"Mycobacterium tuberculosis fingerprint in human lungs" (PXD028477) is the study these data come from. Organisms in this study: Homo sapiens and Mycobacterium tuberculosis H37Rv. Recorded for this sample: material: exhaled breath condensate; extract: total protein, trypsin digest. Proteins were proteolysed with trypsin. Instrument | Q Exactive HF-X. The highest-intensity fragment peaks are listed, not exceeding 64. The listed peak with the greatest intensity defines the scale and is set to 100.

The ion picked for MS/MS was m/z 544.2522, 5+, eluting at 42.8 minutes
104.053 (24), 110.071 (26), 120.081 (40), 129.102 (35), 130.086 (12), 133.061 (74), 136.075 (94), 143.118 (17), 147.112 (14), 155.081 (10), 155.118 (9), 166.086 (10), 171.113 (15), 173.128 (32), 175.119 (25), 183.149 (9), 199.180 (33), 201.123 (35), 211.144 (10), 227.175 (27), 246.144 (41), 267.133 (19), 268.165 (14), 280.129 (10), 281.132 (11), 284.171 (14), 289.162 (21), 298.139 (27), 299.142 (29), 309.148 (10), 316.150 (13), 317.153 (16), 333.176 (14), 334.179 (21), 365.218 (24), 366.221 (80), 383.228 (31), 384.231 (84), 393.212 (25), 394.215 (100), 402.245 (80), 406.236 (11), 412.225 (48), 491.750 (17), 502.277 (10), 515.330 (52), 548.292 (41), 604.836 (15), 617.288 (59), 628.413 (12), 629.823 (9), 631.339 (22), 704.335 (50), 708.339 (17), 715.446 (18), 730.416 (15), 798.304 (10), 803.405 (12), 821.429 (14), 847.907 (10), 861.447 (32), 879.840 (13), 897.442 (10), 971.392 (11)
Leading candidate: CCTKPESERM[Oxidation]PCTEDYLSLILNR
Probability correct: 75%
Also possible: CCTKP[Oxidation]ESERMPCTEDYLSLILNR - 5%; CCTKPESERMP[Oxidation]CTEDYLSLILNR - 5%
Protein match: Albumin (ALB, P02769)
Residues: 460-482
Taxon: Bos taurus
Precursor neutral mass: 2716.225 Da
Identified fragments, taking the likeliest candidate: 136.075 = immonium Y, 402.245 = y3, 515.330 = y4, 175.119 = y1, 104.053 = immonium M, 289.162 = y2, 715.446 = y6, 628.413 = y5